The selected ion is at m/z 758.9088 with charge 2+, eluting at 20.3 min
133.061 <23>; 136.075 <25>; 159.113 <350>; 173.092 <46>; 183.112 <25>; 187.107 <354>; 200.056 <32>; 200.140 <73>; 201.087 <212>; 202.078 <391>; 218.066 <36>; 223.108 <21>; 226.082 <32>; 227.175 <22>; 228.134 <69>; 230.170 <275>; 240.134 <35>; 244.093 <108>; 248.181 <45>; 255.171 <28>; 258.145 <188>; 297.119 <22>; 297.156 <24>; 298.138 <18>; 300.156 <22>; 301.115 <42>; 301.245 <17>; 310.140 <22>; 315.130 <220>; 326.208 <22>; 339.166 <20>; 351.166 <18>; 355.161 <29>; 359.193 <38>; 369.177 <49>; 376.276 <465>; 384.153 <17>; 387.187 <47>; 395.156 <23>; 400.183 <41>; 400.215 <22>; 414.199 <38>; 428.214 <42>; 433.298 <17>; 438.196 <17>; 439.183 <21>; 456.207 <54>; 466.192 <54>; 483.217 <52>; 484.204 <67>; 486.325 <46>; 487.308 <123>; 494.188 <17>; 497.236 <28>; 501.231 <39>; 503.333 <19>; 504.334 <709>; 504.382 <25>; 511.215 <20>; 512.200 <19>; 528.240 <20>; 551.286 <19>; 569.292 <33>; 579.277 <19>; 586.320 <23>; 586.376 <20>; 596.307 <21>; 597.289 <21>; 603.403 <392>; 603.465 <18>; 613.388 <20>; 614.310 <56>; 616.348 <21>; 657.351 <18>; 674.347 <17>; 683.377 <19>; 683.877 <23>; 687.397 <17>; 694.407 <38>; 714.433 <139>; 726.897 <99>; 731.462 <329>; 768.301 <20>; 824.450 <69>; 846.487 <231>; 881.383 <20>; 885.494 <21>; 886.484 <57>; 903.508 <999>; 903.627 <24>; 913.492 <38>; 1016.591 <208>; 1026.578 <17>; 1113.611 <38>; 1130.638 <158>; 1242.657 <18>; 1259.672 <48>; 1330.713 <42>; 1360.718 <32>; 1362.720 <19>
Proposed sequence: SVAENLGDQVQK[TMT6plex]
Conf.: 99%
Molecular formula: C61[13C]4H110N17[15N]O23
Monoisotopic mass: 1515.8096 Da
Intensity explained: 79%
Bond coverage: 10 of 11
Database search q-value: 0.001
Residues the ladder does not order: S1-V2
Fragment matches: a2 at 159.113, internal-AE-CO at 173.092, b2 at 187.107, internal-NL-CO at 200.140, internal-AE at 201.087, internal-EN-H2O at 226.082, internal-NL at 228.134, whole tag at 230.170, b3-H2O at 240.134, internal-EN at 244.093, b3 at 258.145, internal-AEN-H2O at 297.119, internal-VAE at 300.156, internal-GDQ at 301.115, internal-AEN at 315.130, a4 at 359.193, b4-H2O at 369.177, y1 at 376.276, b4 at 387.187, internal-NLGD at 400.183, internal-VAEN at 414.199, internal-AENL at 428.214, b5-H2O at 483.217, b5-NH3 at 484.204, y2-H2O at 486.325, y2-NH3 at 487.308, b5 at 501.231, y2 at 504.334, a6 at 586.320, y3-NH3 at 586.376, b6-H2O at 596.307, b6-NH3 at 597.289, y3 at 603.403, b6 at 614.310, y10-NH3(2+) at 657.351, y4-NH3 at 714.433, y4 at 731.462, y5 at 846.487, y6-H2O at 885.494, y6-NH3 at 886.484, y6 at 903.508, y7 at 1016.591, y8-NH3 at 1113.611, y8 at 1130.638, y9-NH3 at 1242.657, y9 at 1259.672, y10 at 1330.713

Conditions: Organism: Chryseobacterium sp. P567. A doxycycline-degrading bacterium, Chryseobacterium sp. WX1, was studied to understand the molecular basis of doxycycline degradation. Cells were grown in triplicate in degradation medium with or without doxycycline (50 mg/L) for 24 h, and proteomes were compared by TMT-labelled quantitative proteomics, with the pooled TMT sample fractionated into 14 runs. The sample: strain: WX1; material: cells; time: 24 h; medium: doxycycline degradation medium. Digestion enzyme: trypsin. Mass spectrometer: Orbitrap Exploris 480. Fragmentation method: HCD.